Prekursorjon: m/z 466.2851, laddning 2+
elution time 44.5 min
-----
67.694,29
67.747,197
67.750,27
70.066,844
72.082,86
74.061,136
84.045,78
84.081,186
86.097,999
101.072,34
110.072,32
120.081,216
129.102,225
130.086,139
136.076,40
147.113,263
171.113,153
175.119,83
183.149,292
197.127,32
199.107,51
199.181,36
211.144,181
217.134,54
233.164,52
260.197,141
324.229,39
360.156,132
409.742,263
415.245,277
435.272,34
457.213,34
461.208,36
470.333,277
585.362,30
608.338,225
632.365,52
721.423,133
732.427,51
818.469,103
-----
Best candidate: IPIFNSLK, almost certain
Molecular formula: C45H74N10O11 | Monoisotopic mass: 930.5539 Da | Precursor error: +1.9 ppm | Source protein: Telomere length regulator protein RIF1 (RIF1, P29539) | Position in protein: 1762-1769 | Taxon: Saccharomyces cerevisiae
Fragment matches:
-----
67.694,29 <?>
67.747,197 <?>
67.750,27 <?>
70.066,844 <immonium P>
72.082,86 <?>
74.061,136 <?>
84.045,78 <?>
84.081,186 <immonium K-NH3>
86.097,999 <immonium L/I>
101.072,34 <?>
110.072,32 <?>
120.081,216 <immonium F>
129.102,225 <y1-H2O>
130.086,139 <y1-NH3>
136.076,40 <?>
147.113,263 <y1>
171.113,153 <?>
175.119,83 <?>
183.149,292 <a2>
197.127,32 <?>
199.107,51 <?>
199.181,36 <?>
211.144,181 <b2>
217.134,54 <?>
233.164,52 <?>
260.197,141 <y2>
324.229,39 <b3>
360.156,132 <?>
409.742,263 <y7^2>
415.245,277 <?>
435.272,34 <?>
457.213,34 <?>
461.208,36 <?>
470.333,277 <?>
585.362,30 <?>
608.338,225 <y5>
632.365,52 <?>
721.423,133 <y6>
732.427,51 <?>
818.469,103 <y7>
-----

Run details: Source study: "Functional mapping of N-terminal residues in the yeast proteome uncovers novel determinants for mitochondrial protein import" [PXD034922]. Source organism: Saccharomyces cerevisiae. Recorded for this sample: strain: BY4741; material: cells; genotype: ARD1-protein A tagged; treatment: bait Ard1p (NatA); extract: IgG affinity purification of translating ribosomes (sel-TRAP). Enzyme: trypsin. Fragmentation was carried out by HCD, with Q Exactive as the instrument.